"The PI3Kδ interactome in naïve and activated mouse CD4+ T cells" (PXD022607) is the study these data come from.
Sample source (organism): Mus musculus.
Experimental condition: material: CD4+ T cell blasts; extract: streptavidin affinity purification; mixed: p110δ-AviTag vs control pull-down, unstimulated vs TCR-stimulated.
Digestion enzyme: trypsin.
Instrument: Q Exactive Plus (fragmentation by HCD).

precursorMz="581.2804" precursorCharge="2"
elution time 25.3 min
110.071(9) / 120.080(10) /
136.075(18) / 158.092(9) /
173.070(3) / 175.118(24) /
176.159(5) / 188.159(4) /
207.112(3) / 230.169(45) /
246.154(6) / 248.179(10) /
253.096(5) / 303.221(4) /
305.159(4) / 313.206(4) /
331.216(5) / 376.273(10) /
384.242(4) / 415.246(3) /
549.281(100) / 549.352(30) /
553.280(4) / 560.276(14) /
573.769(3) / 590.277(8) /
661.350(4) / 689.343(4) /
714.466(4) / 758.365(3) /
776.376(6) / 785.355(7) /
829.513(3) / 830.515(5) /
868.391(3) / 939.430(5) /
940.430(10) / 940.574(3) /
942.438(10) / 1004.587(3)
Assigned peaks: 120.080 [immonium F]; 158.092 [y1-NH3+]; 175.118 [y1+]; 230.169 [cleaved tag]; 305.159 [y2-NH3+]; 549.281 [parent-CH4SO++]; 590.277 [b4-CH4SO+]; 776.376 [b6-CH4SO+]; 785.355 [y7+]
Peptide: (+229.16)-M(+15.99)GGM(+31.99)VSFR [0.40]; or other [0.60]